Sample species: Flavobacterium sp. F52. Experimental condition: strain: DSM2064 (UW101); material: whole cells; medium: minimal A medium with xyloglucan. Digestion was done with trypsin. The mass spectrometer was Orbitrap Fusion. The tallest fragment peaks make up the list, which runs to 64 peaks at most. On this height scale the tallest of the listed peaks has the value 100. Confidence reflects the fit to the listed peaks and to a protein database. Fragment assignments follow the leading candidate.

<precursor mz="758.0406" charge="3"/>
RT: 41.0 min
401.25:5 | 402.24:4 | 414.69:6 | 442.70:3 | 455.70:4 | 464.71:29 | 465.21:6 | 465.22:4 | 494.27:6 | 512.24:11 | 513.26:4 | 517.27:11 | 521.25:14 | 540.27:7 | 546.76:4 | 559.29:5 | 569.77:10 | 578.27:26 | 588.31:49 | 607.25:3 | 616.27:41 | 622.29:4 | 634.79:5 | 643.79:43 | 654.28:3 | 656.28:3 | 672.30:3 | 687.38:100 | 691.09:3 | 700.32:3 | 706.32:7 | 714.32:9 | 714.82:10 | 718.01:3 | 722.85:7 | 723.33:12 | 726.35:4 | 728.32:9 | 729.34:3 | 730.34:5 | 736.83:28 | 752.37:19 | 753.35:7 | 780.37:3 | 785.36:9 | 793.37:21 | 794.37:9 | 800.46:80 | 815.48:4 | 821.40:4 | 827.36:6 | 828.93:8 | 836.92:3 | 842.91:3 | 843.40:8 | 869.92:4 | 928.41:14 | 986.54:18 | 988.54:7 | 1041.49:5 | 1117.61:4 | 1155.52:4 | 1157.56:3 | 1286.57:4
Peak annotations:
y3: 402.24
y4: 517.27
y5: 588.31
y6: 687.38
y7: 800.46
y8: 986.54
y9++: 559.29
y14++: 828.93
b5: 616.27
b7: 827.36
b8: 928.41
b8++: 464.71
b9: 1041.49
b9++: 521.25
b10++: 578.27
b11: 1286.57
b11++: 643.79
b12++: 736.83
b13++: 793.37
b14++: 842.91
b8-H2O++: 455.70
b9-H2O++: 512.24
b11-H2O++: 634.79
b12-NH3++: 728.32
b15-NH3++: 869.92
prec-NH3+++: 752.37
internal PNTLN: 540.27
Proposed sequence: RDESQPNTLNMWIVADNLR (very strong)
Monoisotopic mass: 2271.1066 Da | Share of listed intensity explained: 74% | Cleavages seen: 11 of 18 | Residues whose order the peaks leave open: R1-Q5, P6-N7, N17-R19